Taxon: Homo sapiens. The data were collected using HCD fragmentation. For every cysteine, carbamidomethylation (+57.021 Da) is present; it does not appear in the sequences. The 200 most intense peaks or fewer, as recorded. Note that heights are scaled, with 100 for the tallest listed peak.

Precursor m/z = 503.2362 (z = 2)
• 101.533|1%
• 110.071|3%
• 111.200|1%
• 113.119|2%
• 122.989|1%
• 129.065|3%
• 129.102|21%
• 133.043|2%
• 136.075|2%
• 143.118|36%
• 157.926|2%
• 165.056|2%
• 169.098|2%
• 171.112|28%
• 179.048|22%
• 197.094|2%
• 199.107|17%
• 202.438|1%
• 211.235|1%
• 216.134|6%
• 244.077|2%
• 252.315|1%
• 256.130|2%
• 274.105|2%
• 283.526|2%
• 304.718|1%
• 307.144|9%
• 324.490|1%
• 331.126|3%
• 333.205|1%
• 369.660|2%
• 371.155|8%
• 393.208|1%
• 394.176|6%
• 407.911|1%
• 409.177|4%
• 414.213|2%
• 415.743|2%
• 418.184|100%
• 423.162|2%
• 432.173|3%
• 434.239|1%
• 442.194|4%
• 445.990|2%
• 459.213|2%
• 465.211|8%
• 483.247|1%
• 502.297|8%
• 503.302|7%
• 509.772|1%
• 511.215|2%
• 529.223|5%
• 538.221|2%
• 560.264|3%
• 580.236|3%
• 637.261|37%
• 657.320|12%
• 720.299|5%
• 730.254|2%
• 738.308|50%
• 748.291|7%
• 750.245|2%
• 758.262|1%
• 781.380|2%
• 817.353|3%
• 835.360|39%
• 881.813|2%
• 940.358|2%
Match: AVPTGDASKC
ID confidence: firm, 99%
PTMs: only the fixed ones
Chemical formula: C40H68N12O16S
Calculated monoisotopic mass: 1004.4597 Da
From protein: Filamin-A (FLNA, P21333)
Position in protein: 1636-1645
Taxon: Homo sapiens
Neutral mass: 1004.458 Da
Peak assignments:
* 133.043 = imm. C(cam)
* 143.118 = a2
* 171.112 = b2
* 179.048 = y1
* 199.107 = int(PT)
* 216.134 = int(SK)
* 256.130 = int(PTG)
* 274.105 = int(TGD)
* 307.144 = y2
* 331.126 = int(GDAS)
* 369.660 = y7²⁺
* 371.155 = int(PTGD)
* 394.176 = y3
* 409.177 = y8-H2O²⁺
* 414.213 = b9²⁺
* 418.184 = y8²⁺
* 442.194 = int(PTGDA)
* 465.211 = y4
* 529.223 = int(PTGDAS)
* 580.236 = y5
* 637.261 = y6
* 720.299 = y7-H2O
* 738.308 = y7
* 817.353 = y8-H2O
* 835.360 = y8